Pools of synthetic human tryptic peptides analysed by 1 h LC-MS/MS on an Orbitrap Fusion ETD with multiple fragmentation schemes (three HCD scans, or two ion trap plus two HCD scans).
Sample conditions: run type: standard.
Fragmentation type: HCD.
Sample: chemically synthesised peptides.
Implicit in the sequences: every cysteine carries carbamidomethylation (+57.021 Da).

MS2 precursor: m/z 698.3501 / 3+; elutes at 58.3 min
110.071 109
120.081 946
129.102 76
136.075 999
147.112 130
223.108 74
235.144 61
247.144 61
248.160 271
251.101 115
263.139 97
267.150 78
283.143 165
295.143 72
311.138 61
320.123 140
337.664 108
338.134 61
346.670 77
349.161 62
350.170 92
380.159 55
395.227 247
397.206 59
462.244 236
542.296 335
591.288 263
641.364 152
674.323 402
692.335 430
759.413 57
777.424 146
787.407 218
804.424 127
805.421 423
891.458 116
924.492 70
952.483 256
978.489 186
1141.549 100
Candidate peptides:
1. HGPGLETIFYSSYVFFTK: almost certain
Elemental formula: C102H141N21O27
Monoisotopic mass: 2092.0306 Da
Cleavages seen: 14 of 17
Residues the ladder does not order: H1-G4
Fragment matches:
147.112,y1
248.160,y2
395.227,y3
542.296,y4
641.364,y5
804.424,y6
891.458,y7
978.489,y8
1141.549,y9
349.161,b4
462.244,b5
591.288,b6
692.335,b7
346.670,b7++
805.421,b8
952.483,b9
129.102,y1-H2O
263.139,y4-NH3++
674.323,b7-H2O
337.664,b7-H2O++
787.407,b8-H2O
777.424,a8
924.492,a9
223.108,internal YS-CO
247.144,internal VF
251.101,internal YS
267.150,internal FF-CO
283.143,internal FY-CO
295.143,internal FF
311.138,internal FY
320.123,internal YSS-H2O
338.134,internal YSS
350.170,internal SYV
397.206,internal PGLE
110.071,imm(H)
120.081,imm(F)
136.075,imm(Y)